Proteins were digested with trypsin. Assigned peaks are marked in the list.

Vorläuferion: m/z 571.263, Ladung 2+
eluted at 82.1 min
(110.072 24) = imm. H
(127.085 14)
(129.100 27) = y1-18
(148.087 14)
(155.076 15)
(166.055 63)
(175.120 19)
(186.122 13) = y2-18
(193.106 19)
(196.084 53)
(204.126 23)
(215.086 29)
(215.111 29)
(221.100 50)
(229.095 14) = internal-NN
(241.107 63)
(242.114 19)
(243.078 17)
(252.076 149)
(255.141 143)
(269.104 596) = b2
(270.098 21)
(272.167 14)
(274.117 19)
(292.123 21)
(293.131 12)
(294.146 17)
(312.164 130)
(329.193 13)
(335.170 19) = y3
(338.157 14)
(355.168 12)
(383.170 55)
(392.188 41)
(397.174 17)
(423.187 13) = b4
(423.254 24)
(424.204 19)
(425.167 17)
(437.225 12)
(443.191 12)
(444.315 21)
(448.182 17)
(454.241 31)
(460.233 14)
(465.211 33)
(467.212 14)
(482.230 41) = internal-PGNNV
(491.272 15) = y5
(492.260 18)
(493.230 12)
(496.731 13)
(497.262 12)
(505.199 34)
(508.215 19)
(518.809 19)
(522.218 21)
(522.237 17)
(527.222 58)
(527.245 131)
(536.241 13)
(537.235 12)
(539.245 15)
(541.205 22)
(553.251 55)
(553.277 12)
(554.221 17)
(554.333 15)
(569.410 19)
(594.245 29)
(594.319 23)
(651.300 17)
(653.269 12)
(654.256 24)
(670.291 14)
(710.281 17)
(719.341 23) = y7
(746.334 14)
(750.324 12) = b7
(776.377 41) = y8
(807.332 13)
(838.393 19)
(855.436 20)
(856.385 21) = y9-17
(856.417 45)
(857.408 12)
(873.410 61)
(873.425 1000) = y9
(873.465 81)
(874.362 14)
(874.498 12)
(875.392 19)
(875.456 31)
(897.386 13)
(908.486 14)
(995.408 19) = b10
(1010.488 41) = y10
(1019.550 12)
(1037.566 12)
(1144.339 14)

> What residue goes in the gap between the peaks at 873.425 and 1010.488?
Between the peaks lies a gap of 137.063, matching histidine (H), for which the residue mass is 137.059.

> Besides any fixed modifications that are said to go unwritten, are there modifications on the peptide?
None to report.

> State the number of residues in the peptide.
Its length is 11 residues.

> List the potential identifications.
{"MHPGNNVGMGK": "very high, 99%"}

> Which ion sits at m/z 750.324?
For m/z 750.324, the assignment is b7: the first 7 residues (MHPGNNV), charge 1+.

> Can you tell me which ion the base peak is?
The ion y9 gives the peak at m/z 873.425; it corresponds to the last 9 residues (PGNNVGMGK), charge 1+.

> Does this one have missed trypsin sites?
There are none.

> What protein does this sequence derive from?
Large ribosomal subunit protein bL27 (rpmA, P56050, Helicobacter pylori), residues 45 to 55.